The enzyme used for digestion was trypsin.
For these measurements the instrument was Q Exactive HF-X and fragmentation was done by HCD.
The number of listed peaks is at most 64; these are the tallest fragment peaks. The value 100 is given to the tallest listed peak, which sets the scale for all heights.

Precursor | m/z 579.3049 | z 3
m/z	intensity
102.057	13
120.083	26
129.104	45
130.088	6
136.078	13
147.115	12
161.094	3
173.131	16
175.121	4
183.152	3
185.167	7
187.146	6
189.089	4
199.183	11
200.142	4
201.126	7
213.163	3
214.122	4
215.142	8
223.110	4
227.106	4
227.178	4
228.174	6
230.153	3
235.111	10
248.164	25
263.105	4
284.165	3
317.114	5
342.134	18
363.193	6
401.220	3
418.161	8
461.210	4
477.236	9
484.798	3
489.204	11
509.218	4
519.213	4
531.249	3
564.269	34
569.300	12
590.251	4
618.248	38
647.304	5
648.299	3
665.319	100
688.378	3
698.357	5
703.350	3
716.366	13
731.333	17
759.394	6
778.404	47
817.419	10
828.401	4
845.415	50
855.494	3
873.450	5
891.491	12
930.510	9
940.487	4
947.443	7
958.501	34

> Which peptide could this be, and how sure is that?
{"KVPEDFEIITSNDTK": "99%"}

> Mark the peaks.
imm. E 102.057
imm. F 120.083
y1-H2O 129.104
y1-NH3 130.088
y1 147.115
internal TS-CO 161.094
internal IT-CO 187.146
internal TS 189.089
internal II-CO 199.183
internal IT 215.142
internal PE 227.106
internal II 227.178
b2 228.174
y2-H2O 230.153
internal DF-CO 235.111
y2 248.164
internal DF 263.105
internal SND 317.114
internal PED 342.134
y3 363.193
internal TSND 418.161
y4 477.236
internal PEDF 489.204
y5 564.269
b5 569.300
internal PEDFE 618.248
y6-H2O 647.304
y6 665.319
a6 688.378
b6-H2O 698.357
b6 716.366
internal PEDFEI 731.333
y7 778.404
a7 817.419
b7 845.415
y8 891.491
a8 930.510
b8-H2O 940.487
b8 958.501

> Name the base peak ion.
Ion: y6. m/z: 665.319. Corresponds to the last 6 residues (TSNDTK), charge 1+.